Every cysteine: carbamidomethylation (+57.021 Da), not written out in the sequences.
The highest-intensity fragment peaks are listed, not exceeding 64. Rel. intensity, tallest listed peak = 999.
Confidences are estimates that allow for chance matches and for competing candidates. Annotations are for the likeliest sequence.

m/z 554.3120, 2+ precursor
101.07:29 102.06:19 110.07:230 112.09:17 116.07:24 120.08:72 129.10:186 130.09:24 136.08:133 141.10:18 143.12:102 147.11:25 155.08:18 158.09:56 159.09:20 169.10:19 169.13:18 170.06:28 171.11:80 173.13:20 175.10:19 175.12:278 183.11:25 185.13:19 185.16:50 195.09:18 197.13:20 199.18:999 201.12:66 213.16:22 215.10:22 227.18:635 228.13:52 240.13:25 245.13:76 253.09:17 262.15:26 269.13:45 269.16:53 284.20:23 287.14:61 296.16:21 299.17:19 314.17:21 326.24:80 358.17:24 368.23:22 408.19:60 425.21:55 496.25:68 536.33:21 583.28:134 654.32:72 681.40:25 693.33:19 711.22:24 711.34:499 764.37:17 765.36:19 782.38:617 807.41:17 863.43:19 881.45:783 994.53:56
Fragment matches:
175.12	y1 +R
262.15	y2 +S
425.21	y3 +Y
496.25	y4 +A
583.28	y5 +S
654.32	y6 +A
711.34	y7 +G
782.38	y8 +A
881.45	y9 +V
994.53	y10 +I
227.18	b2 +II
326.24	b3 +V
158.09	y1-NH3
245.13	y2-NH3
408.19	y3-NH3
693.33	y7-H2O
764.37	y8-H2O
765.36	y8-NH3
863.43	y9-H2O
199.18	a2
143.12	VA-CO internal
171.11	VA internal
185.16	IV-CO internal
213.16	IV internal
228.13	VAG internal
284.20	IVA internal
287.14	AGAS internal
299.17	VAGA internal
112.09	Imm-R-NH3
136.08	Imm-Y
Match: IIVAGASAYSR
Chance of being right: 0.99
Other candidates: none found
PTMs: none; Molecular formula: C49H82N14O15; Monoisotopic mass: 1106.6084 Da; Matched intensity: 80%; Source protein: Putative serine hydroxymethyltransferase, mitochondrial (cbs-2, Q7S5N8); Taxon: Neurospora crassa; Measured neutral mass: 1106.609 Da

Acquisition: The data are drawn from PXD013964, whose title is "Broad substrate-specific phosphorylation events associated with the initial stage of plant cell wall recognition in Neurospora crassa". Sample species: Neurospora crassa. Experimental condition: strain: FGSC 2489; genotype: wild type; medium: Vogel's salts, pre-grown on 2% sucrose; treatment: D-galacturonic acid + L-rhamnose; dose: 1 mM each; time: 2 minute. The protease used was trypsin. Measurements were performed with Q Exactive as the instrument.